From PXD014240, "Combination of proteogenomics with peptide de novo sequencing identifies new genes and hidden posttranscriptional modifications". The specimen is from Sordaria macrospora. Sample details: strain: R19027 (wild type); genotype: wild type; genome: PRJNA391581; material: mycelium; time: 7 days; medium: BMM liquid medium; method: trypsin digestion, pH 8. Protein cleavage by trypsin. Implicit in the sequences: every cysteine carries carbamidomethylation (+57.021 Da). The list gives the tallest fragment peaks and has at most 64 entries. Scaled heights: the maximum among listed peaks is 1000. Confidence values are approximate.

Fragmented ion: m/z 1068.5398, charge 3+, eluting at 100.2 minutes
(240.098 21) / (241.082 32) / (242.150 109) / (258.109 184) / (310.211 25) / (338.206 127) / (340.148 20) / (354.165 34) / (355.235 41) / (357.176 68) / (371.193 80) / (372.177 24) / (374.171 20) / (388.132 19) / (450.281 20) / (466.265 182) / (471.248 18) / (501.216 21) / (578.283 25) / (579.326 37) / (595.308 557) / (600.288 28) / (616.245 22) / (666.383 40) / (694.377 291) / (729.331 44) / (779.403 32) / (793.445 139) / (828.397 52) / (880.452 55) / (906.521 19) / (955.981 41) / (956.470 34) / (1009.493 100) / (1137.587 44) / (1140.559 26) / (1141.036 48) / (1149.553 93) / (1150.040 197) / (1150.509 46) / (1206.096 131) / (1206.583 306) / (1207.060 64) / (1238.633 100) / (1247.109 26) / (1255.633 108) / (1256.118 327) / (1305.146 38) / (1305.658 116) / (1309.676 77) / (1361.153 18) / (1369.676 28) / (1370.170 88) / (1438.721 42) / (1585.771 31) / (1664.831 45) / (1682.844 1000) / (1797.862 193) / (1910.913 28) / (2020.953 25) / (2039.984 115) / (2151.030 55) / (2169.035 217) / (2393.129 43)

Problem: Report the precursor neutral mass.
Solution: Computed: 3202.598 Da. Method: (m/z − 1.00728) × 3.

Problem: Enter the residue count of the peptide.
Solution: 27 residues long.

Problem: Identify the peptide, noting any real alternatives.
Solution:
* (-17.03)-QLLQEVVIEEELDPFEATKETAEEFKR - 0.99

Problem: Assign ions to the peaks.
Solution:
1682.844	y14
595.308	b5
694.377	b6
2169.035	y18
1797.862	y15
258.109	int. QE
466.265	b4
793.445	b7
1206.096	y20++
338.206	b3
2039.984	y17
242.150	int. LQ
1255.633	y21++
1009.493	y8
1238.633	y10
1149.553	y19++
1370.170	y23++ iso1
371.193	int. LQE
1309.676	y11
357.176	int. QEV
880.452	y7
2151.030	y18-H2O
1141.036	y19-NH3++
1664.831	y14-H2O
1137.587	y9
2393.129	y20-H2O
1438.721	y12
955.981	y16++
355.235	int. LLQ
666.383	a6
1305.146	y22++
579.326	y4
354.165	int. IEE-H2O
779.403	y6
1585.771	y13
1369.676	y23++
1247.109	y21-NH3++
578.283	b5-NH3
310.211	a3
372.177	int. IEE
501.216	int. IEEE
240.098	int. QE-H2O
374.171	int. PFE
450.281	y3
906.521	b8
388.132	int. EEE
1361.153	y23-NH3++
471.248	int. VIEE

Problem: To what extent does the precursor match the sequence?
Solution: The m/z calculates to 1068.5380, so the error is +1.7 ppm.

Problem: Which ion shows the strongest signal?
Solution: The peak at m/z 1682.844 belongs to y14, i.e. the last 14 residues (PFEATKETAEEFKR), charge 1+.

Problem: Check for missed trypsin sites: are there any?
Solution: Yes: after K19 and K26 (2 in all).